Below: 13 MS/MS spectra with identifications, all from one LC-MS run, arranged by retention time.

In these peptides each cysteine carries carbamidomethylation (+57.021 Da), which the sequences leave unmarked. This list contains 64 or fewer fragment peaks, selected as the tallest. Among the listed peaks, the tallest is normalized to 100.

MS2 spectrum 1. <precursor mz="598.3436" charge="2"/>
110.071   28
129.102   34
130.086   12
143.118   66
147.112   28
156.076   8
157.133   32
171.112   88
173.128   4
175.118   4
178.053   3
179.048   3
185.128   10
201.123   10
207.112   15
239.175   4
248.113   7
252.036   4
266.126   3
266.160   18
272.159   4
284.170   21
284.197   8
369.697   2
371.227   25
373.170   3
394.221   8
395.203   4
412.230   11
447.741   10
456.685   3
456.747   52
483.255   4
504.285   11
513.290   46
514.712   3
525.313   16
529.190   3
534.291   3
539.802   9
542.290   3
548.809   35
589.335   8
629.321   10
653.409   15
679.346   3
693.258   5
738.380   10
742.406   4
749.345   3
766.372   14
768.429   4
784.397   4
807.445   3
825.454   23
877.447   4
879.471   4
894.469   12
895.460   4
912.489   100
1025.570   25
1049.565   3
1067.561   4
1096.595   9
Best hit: VAISGDKLQHK (firm, 99%)
Peak assignments: H immonium 110.071; y1-H2O 129.102; y1-NH3 130.086; a2 143.118; y1 147.112; int(AI-CO) 157.133; b2 171.112; int(IS-CO) 173.128; int(AI) 185.128; int(IS) 201.123; int(QH) 266.126; y2-H2O 266.160; int(AIS) 272.159; y2 284.170; b3 284.197; b4 371.227; int(ISGD) 373.170; y3-H2O 394.221; y3-NH3 395.203; y3 412.230; y8-H2O^2 447.741; y8^2 456.747; y9-H2O^2 504.285; y9^2 513.290; y4 525.313; y10-H2O^2 539.802; y10^2 548.809; precursor-H2O^2 589.335; y5 653.409; y6 768.429; y7-H2O 807.445; y7 825.454; y8-H2O 894.469; y8-NH3 895.460; y8 912.489; y9 1025.570; b10 1049.565; y10 1096.595

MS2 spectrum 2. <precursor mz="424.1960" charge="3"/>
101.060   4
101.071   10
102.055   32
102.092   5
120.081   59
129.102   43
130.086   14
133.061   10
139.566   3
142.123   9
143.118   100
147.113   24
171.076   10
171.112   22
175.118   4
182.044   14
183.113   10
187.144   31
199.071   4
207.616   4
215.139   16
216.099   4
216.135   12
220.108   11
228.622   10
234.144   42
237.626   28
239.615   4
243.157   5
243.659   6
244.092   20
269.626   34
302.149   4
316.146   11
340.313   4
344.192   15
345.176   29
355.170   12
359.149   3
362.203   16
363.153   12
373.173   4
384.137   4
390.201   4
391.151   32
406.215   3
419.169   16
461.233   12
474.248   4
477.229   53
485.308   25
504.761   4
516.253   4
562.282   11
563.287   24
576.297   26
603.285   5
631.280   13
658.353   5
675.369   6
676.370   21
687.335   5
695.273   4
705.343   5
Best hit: DM(+15.99)RFEVDQSK (firm, 99%)
Peak assignments: Q immonium 101.071; E immonium 102.055; F immonium 120.081; y1-H2O 129.102; y1-NH3 130.086; y1 147.113; b2-CH4SO 199.071; y2-H2O 216.135; y2 234.144; y3-H2O 344.192; y3-NH3 345.176; b3-CH4SO 355.170; y3 362.203; b3 419.169; y4 477.229; y8^2 504.761; y5 576.297; b5-CH4SO 631.280; y6-H2O 687.335; b5 695.273; y6 705.343

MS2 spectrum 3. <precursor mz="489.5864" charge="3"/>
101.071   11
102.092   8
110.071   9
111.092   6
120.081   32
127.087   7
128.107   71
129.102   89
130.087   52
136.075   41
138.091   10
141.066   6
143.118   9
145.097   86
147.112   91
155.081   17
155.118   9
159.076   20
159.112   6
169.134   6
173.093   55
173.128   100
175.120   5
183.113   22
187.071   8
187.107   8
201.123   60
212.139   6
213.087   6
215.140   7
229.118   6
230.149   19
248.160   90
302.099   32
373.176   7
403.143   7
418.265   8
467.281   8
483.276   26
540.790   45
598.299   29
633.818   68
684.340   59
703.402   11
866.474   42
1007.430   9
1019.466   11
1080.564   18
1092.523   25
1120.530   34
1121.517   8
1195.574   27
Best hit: VTADDVYREGITK (firm, 99%)
Peak assignments: y1-H2O 129.102; y1-NH3 130.087; Y immonium 136.075; int(TA-CO) 145.097; y1 147.112; int(TA-H2O) 155.081; int(AD-CO) 159.076; int(TA) 173.093; a2 173.128; b2-H2O 183.113; int(AD) 187.071; b2 201.123; int(IT) 215.140; y2-H2O 230.149; y2 248.160; int(ADD) 302.099; int(TADD) 403.143; y4 418.265; y8^2 483.276; y9^2 540.790; y10^2 598.299; y11^2 633.818; y12^2 684.340; y6 703.402; y7 866.474; y9 1080.564

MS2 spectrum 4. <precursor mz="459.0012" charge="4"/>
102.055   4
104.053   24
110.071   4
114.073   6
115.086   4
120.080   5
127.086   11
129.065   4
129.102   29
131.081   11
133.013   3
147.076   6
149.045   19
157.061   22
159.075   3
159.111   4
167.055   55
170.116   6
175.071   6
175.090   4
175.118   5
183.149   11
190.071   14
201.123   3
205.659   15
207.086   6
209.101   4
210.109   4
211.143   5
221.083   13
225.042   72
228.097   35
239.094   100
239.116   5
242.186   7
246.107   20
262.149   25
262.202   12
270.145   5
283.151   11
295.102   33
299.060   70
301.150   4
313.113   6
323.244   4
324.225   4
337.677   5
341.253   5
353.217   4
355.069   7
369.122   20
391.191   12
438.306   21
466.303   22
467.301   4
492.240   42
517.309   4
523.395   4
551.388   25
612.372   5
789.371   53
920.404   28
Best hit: LKVPLVSSAMDTVTESR (firm, 99%)
Peak assignments: E immonium 102.055; M immonium 104.053; y1 175.118; b4-NH3^2 211.143; int(SSA-H2O) 228.097; b2 242.186; int(SSA) 246.107; y2 262.149; b3-H2O 323.244; b3-NH3 324.225; y6-H2O^2 337.677; b3 341.253; y3 391.191; b4 438.306; y4 492.240; a5 523.395; b5 551.388; y7-H2O 789.371; y8-H2O 920.404

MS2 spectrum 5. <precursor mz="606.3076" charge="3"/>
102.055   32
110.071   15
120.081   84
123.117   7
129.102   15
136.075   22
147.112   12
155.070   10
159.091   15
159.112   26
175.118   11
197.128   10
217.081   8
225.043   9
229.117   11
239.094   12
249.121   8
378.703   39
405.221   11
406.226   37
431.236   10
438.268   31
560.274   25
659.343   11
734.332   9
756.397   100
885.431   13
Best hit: FTELADGVVEPVEQQR (firm, 99%)
Peak assignments: E immonium 102.055; F immonium 120.081; y1 175.118; int(PV) 197.128; int(VE) 229.117; b2 249.121; y6^2 378.703; y3 431.236; y4 560.274; y5 659.343; b7 734.332; y6 756.397; y7 885.431

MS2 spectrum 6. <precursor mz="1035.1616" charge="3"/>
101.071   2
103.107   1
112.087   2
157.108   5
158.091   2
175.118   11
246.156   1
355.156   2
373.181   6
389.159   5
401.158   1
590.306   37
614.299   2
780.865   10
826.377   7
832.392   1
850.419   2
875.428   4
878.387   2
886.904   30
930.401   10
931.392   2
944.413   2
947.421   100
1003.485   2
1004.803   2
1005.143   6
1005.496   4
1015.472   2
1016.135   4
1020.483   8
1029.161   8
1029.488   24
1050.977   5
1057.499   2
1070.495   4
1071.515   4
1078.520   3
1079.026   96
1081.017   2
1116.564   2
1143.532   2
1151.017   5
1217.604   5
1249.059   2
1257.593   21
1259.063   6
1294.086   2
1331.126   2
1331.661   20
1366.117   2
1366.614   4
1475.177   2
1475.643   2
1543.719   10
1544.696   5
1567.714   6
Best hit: RSEAGMVTDPVTCRPDNTLAQVDALCAR (good, 90%)
Peak assignments: Q immonium 101.071; R-NH3 immonium 112.087; y1-H2O 157.108; y1-NH3 158.091; y1 175.118; y2 246.156; b3 373.181; y3-NH3 389.159; y5 590.306; b14^2 780.865; b8 832.392; y15^2 850.419; b16-NH3^2 878.387; b16^2 886.904; b9-NH3 930.401; b9 947.421; y9 1003.485; precursor-H2O^3 1029.161; precursor-NH3^3 1029.488; b19^2 1050.977; y19-NH3^2 1070.495; y19^2 1079.026; y10 1116.564; b11 1143.532; y11 1217.604; b23-NH3^2 1249.059; b23^2 1257.593; y12 1331.661; b14-NH3 1543.719

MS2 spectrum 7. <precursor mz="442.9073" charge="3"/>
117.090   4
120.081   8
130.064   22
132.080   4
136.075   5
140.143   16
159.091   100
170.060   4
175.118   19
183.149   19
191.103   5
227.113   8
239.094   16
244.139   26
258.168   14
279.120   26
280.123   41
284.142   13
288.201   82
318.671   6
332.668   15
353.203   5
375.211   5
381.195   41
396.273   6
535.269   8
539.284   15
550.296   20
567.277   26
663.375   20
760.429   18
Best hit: SRHWPLFDLR (firm, 99%)
Peak assignments: F immonium 120.081; W immonium 159.091; y1 175.118; b3^2 191.103; b2-NH3 227.113; b2 244.139; b4^2 284.142; y2 288.201; b5^2 332.668; a3 353.203; b3 381.195; a4 539.284; y4 550.296; b4 567.277; y5 663.375; y6 760.429

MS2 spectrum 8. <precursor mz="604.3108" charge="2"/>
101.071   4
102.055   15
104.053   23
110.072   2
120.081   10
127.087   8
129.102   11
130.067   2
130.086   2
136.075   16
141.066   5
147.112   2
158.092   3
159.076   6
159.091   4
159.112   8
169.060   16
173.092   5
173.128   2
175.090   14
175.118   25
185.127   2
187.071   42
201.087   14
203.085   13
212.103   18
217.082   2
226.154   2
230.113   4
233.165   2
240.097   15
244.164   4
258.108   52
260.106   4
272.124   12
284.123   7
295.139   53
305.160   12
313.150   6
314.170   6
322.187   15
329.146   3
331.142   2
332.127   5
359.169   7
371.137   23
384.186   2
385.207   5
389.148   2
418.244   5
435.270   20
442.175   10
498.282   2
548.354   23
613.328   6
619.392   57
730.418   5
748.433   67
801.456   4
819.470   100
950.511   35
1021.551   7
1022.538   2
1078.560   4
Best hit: EGAMAEALLFR (firm, 99%)
Peak assignments: a1 102.055; M immonium 104.053; F immonium 120.081; y1-NH3 158.092; a2 159.076; b2-H2O 169.060; int(AE-CO) 173.092; int(AM-CO) 175.090; y1 175.118; int(AL) 185.127; b2 187.071; int(AE) 201.087; int(AM) 203.085; a3 230.113; b3-H2O 240.097; b3 258.108; int(GAM) 260.106; int(AEA) 272.124; y2-NH3 305.160; int(EAL) 314.170; y2 322.187; int(GAMA) 331.142; int(MAE) 332.127; b4-H2O 371.137; int(AEAL) 385.207; b4 389.148; y3-NH3 418.244; y3 435.270; b5-H2O 442.175; y4 548.354; y5 619.392; y6-H2O 730.418; y6 748.433; y7-H2O 801.456; y7 819.470; y8 950.511; y9 1021.551; y10 1078.560

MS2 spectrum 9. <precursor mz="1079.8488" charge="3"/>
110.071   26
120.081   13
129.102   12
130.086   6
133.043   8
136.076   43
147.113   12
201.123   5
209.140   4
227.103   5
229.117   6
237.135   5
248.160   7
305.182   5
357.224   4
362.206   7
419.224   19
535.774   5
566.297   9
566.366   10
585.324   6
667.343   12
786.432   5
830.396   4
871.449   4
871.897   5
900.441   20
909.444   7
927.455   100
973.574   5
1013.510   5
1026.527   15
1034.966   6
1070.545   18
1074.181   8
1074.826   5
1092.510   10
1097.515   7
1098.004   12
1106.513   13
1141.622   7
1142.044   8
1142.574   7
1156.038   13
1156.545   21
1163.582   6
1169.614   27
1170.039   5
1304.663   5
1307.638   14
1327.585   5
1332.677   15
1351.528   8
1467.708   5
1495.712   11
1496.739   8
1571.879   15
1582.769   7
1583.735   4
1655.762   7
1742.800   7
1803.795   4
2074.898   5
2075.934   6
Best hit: ISRVEAEDLGVYYCFQGSHVPYTFGGGTK (firm, 99%)
Peak assignments: H immonium 110.071; F immonium 120.081; y1-H2O 129.102; y1-NH3 130.086; C(cam) immonium 133.043; Y immonium 136.076; y1 147.113; b2 201.123; int(HV-CO) 209.140; int(VE) 229.117; int(HV) 237.135; y2 248.160; y3 305.182; b3 357.224; y4 362.206; y5 419.224; b10^2 535.774; y6 566.297; b5 585.324; y7 667.343; y8 830.396; y16^2 871.897; b8 900.441; y9-H2O 909.444; y9 927.455; b9 1013.510; y10 1026.527; y18^2 1034.966; b10 1070.545; precursor-NH3^3 1074.181; b19-H2O^2 1097.515; b19-NH3^2 1098.004; b19^2 1106.513; a11 1141.622; b20^2 1156.038; b20^2 iso1 1156.545; y11 1163.582; b11 1169.614; y13 1307.638; b12 1332.677; b27^2 1495.712; y15 1582.769; b14 1655.762; y16 1742.800

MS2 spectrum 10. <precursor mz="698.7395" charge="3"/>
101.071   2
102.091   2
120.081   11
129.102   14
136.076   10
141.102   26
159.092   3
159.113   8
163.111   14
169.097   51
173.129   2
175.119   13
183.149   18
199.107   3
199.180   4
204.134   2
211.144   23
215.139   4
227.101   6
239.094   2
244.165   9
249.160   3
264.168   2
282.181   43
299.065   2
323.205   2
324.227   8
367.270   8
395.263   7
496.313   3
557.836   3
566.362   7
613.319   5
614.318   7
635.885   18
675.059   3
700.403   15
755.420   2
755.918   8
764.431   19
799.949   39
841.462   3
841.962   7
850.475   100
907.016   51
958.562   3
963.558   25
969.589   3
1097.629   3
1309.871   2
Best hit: APLITAQEGVSASAALGLLRR (good, 90%)
Peak assignments: Q immonium 101.071; a2 141.102; b2 169.097; y1 175.119; int(PL-CO) 183.149; int(PL) 211.144; int(IT) 215.139; b3-H2O 264.168; b3 282.181; int(PLI) 324.227; a4 367.270; b4 395.263; b5 496.313; y11^2 557.836; y13^2 635.885; y20^3 675.059; y14^2 700.403; y15-H2O^2 755.420; y15-NH3^2 755.918; y15^2 764.431; y16^2 799.949; y17-H2O^2 841.462; y17-NH3^2 841.962; y17^2 850.475; y18^2 907.016; y19^2 963.558

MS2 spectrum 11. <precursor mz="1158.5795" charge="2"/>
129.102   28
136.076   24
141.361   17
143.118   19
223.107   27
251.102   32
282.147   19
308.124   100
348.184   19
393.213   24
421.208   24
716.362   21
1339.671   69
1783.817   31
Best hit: SYGLLDDNVYTFLVRPDSNK (good, 90%)
Peak assignments: y1-H2O 129.102; Y immonium 136.076; a2 223.107; b2 251.102; b3 308.124; y3 348.184; a4 393.213; b4 421.208; y6 716.362

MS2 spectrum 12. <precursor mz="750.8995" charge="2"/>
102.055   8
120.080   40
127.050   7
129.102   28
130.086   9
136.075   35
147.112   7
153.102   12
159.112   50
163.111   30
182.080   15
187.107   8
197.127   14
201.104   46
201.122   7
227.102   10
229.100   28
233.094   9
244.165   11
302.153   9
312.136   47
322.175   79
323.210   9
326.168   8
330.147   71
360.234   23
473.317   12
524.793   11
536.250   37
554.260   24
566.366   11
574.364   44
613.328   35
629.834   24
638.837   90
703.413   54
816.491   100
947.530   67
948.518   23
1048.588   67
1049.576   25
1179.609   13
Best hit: (-17.03)-QLPMTMLETIGRK (firm, 99%)
Peak assignments: E immonium 102.055; y1-H2O 129.102; y1-NH3 130.086; y1 147.112; a2 197.127; int(PM-CO) 201.104; int(PM) 229.100; int(MT) 233.094; int(PMT-H2O) 312.136; b3 322.175; int(PMT) 330.147; y3 360.234; y4 473.317; y9^2 524.793; b5-H2O 536.250; b5 554.260; y5 574.364; y11-H2O^2 629.834; y11^2 638.837; y6 703.413; y7 816.491; y8 947.530; y10 1179.609

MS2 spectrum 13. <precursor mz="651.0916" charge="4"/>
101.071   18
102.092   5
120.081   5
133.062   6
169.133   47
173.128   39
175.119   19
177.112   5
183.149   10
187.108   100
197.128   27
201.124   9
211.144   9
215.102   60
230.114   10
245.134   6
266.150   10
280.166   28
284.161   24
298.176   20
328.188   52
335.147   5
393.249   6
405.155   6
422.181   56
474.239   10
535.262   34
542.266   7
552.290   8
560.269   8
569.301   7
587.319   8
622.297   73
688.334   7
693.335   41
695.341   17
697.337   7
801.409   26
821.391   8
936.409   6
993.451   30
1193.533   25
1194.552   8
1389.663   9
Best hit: GVLM(+15.99)TQSPLSLPVRLGDQASISCR (good, 90%)
Peak assignments: Q immonium 101.071; y1 175.119; int(SPL-H2O) 280.166; int(SPL) 298.176; y2 335.147; y3-NH3 405.155; y3 422.181; y4 535.262; y5 622.297; y6 693.335; y7 821.391; y8 936.409; y9 993.451

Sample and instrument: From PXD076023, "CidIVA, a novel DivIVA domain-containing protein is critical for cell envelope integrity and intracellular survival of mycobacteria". FLAG immunoprecipitation from cell lysates; reduction with TCEP, alkylation with iodoacetamide, trypsin digestion 16 h at 37 °C, C18 cleanup; LC-MS/MS on Orbitrap, Proteome Discoverer results. Experimental condition: organism: Mycobacterium smegmatis; material: cell lysate immunoprecipitate; treatment: anti-FLAG pull-down; time: 12 h growth. Protein digestion was performed with trypsin. Data were collected with HCD fragmentation on orbitrap.